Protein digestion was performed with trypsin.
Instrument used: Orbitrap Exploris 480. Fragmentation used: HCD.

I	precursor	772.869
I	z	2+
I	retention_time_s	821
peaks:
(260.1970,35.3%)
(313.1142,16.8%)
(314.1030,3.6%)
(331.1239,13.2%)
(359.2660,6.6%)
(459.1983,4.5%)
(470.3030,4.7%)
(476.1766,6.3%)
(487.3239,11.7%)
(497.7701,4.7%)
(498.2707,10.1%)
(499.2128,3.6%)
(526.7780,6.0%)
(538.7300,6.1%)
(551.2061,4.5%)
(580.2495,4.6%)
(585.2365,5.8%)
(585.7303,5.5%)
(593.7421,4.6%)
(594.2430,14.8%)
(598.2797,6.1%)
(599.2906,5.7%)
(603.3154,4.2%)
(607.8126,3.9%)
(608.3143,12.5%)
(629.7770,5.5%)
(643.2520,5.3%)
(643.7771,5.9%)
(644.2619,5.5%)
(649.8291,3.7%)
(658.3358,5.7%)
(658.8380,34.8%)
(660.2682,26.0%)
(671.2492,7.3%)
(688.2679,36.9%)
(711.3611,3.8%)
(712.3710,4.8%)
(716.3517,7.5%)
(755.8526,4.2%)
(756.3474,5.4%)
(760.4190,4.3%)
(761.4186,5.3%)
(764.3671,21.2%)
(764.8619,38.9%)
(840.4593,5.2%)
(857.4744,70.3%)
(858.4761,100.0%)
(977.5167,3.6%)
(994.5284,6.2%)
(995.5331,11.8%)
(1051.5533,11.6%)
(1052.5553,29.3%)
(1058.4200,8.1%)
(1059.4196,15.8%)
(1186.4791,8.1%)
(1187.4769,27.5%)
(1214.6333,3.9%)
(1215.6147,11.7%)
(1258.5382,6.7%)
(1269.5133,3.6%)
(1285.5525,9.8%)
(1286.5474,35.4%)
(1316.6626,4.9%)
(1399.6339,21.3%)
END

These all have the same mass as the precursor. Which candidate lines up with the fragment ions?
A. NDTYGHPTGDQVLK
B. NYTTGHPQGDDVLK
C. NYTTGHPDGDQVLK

Candidate A. b and y ions matched in the spectrum: 17 for A, 5 for B and 7 for C.

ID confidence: 99%
Ions assigned:
| m/z | ion |
|---|---|
| 260.1970 | y2 |
| 313.1142 | b3-H2O |
| 331.1239 | b3 |
| 359.2660 | y3 |
| 459.1983 | internal-TYGH |
| 470.3030 | y4-NH3 |
| 476.1766 | b4-H2O |
| 487.3239 | y4 |
| 497.7701 | y9++ |
| 499.2128 | internal-PTGDQ |
| 551.2061 | b5 |
| 593.7421 | b11++ |
| 598.2797 | internal-PTGDQV |
| 607.8126 | y11++ |
| 649.8291 | y12-NH3++ |
| 658.3358 | y12++ |
| 671.2492 | b6-NH3 |
| 688.2679 | b6 |
| 760.4190 | y7 |
| 857.4744 | y8 |
| 994.5284 | y9 |
| 1051.5533 | y10 |
| 1058.4200 | b10 |
| 1186.4791 | b11 |
| 1285.5525 | b12 |